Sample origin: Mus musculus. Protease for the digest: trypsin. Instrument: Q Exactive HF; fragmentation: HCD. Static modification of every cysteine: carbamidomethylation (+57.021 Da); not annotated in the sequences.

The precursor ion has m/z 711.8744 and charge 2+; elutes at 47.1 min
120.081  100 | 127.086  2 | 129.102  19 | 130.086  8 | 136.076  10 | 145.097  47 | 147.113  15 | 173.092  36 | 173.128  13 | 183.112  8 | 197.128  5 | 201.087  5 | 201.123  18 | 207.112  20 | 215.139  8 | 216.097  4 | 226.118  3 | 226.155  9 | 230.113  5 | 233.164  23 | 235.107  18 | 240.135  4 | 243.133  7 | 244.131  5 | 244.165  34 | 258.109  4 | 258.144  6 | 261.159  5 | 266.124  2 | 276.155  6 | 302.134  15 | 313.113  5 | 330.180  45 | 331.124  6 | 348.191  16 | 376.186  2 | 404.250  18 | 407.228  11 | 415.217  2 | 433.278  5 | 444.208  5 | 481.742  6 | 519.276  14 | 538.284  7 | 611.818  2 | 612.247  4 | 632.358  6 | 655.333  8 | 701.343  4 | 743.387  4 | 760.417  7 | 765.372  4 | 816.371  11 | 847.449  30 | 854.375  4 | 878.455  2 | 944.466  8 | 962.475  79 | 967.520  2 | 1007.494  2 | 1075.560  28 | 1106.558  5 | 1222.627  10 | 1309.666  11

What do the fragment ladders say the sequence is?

Precursor m/z 711.8744 at 2+ works out to 1421.734 Da neutral mass.

Take water plus a proton (19.018) as the start and read the y series from the C-terminus:
y1 147.113: +128.095 = K
y2 276.155: +129.042 = E
y3 404.250: +128.095 = K
y4 519.276: +115.026 = D
y5 632.358: +113.082 = L/I
y6 760.417: +128.059 = Q
y7 847.449: +87.032 = S
y8 962.475: +115.026 = perhaps D
y9 1075.560: +113.085 = L/I
y10 1222.627: +147.067 = F
y11 1309.666: +87.039 = S
Delta mass, final y ion to intact peptide (MH+): 113.08 = L/I

The b ladder begins at 1.007 (a proton) and is read from the N-terminus:
b2 201.123: +200.116 = a gap, perhaps L/I + S, or T + V
b3 348.191: +147.068 = F

What the steps support is LSFL<115.026>SQLDKEK; they leave the rest open. Any L could be I.

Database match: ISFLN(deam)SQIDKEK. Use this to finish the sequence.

N(deam) weighs 115.027, for the gap of 115.026.
Whole peptide: calculated 1421.740 Da, measured 1421.734.

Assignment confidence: 99%
Fragment ions:
  120.081 immonium F
  962.475 y8
  330.180 b3-H2O
  847.449 y7
  1075.560 y9
  233.164 internal FL-CO
  207.112 internal SF-CO
  129.102 y1-H2O
  201.123 b2
  404.250 y3
  235.107 internal SF
  348.191 b3
  147.113 y1
  519.276 y4
  173.128 a2
  1309.666 y11
  1222.627 y10
  944.466 y8-H2O
  655.333 y11^2
  183.112 b2-H2O
  130.086 y1-NH3
  538.284 y9^2
  760.417 y6
  632.358 y5
  331.124 internal N(deam)SQ
  481.742 y8^2
  258.144 y2-H2O
  276.155 y2
  444.208 internal LN(deam)SQ
  261.159 internal FL
  313.113 internal N(deam)SQ-H2O
  244.131 internal DK
  743.387 y6-NH3
  216.097 internal SQ
  376.186 internal FLN(deam)
  611.818 y10^2